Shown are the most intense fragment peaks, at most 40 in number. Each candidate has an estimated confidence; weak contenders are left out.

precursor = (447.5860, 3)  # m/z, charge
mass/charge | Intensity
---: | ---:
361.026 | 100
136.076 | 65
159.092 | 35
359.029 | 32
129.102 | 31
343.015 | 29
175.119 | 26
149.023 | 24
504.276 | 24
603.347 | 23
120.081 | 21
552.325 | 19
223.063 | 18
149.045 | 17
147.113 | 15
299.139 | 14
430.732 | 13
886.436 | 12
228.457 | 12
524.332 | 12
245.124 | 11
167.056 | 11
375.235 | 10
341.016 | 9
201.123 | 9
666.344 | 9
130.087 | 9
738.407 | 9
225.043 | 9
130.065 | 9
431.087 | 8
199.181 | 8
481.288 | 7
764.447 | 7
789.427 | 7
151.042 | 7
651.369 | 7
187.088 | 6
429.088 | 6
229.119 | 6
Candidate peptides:
* RPVQAWVESLR | 99%
Mods: none | Share of listed intensity explained: 26% | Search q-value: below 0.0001 | Protein: Large ribosomal subunit protein uL4m (MRPL4, Q9BYD3) | Organism: Homo sapiens
Peaks accounted for:
159.09: imm W
175.12: y1+
375.24: y3+
430.73: y7++
481.29: b4+
504.28: y4+
524.33: a5+
552.33: b5+
603.35: y5+
738.41: b6+
789.43: y6+

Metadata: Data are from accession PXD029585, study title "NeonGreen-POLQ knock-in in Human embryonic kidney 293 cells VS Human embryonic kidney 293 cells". Sample: Homo sapiens. Sample conditions: strain: HEK-293T; material: nuclear extract; extract: mNeonGreen-Trap immunoprecipitation. Proteolysis was carried out with trypsin. The fragmentation method was HCD, and the measurements were made on Orbitrap Exploris 480.